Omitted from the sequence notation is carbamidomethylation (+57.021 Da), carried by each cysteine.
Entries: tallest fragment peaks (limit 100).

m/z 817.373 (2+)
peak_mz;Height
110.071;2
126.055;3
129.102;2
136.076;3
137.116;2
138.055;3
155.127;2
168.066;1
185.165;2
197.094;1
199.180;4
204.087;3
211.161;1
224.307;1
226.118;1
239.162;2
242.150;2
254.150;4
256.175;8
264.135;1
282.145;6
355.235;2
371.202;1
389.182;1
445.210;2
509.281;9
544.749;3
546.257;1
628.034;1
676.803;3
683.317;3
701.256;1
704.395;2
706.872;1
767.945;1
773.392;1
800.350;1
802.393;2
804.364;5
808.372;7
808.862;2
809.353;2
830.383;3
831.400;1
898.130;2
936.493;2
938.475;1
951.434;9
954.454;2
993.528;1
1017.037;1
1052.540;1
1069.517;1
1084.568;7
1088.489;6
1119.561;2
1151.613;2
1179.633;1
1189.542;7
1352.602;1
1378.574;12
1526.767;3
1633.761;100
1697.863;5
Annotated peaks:
y5 546.26
y6 +H 683.32
y7 +F 830.38
b8 804.36
b9 +F 951.43
b10 +H 1088.49
b10(2+) 544.75
p-H2O(2+) 808.37
p-NH3(2+) 808.86
immonium H 110.07
Rank 1: SM(ox)QGDGVLFHGEGQR
Estimated confidence: possible
Neutral mass: 1632.731 Da

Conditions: This sample is of Homo sapiens origin. Protein cleavage by trypsin. The instrument in this experiment was Orbitrap Fusion Lumos. Peaks come from MaxQuant's processed lists, in which most multiply charged fragments are given as 1+.